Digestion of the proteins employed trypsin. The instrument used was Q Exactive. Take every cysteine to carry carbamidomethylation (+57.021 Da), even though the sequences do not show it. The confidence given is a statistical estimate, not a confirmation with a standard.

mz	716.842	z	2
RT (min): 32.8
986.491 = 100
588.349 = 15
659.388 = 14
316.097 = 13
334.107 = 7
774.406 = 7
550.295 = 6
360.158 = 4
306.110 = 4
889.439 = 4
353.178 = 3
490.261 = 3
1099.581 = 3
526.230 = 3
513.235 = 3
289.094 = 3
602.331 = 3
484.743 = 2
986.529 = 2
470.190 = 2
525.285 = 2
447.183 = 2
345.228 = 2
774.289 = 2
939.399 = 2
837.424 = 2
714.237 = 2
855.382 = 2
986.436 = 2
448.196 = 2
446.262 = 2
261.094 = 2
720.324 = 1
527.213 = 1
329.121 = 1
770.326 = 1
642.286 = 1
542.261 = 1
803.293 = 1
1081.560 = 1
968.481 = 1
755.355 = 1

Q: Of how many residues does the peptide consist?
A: Its length is 14 residues.

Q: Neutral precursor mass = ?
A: 1431.669 Da, i.e. (m/z − 1.00728) × 2.

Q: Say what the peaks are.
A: y3+ 345.228, y6+ 588.349, y7+ 659.388, y8+ 774.406, y9+ 889.439, y10+ 986.491, y11+ 1099.581, y11++ 550.295, b3+ 334.107, b4+ 447.183, b7+ 774.289, y10-H2O+ 968.481, y10-H2O++ 484.743, y11-H2O+ 1081.560, b3-H2O+ 316.097, b5-H2O+ 526.230, a3+ 306.110, int. PDDAA 470.190

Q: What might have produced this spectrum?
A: DSMLPDDAAATLGR
Confidence in the match: 99%
Alternatives: none

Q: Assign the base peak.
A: That's y10+ at m/z 986.491, in other words the last 10 residues (PDDAAATLGR), charge 1+.

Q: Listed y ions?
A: y3, y6, y7, y8, y9, y10 and y11.

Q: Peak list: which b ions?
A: b3, b4 and b7.

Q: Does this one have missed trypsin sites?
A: Zero missed sites.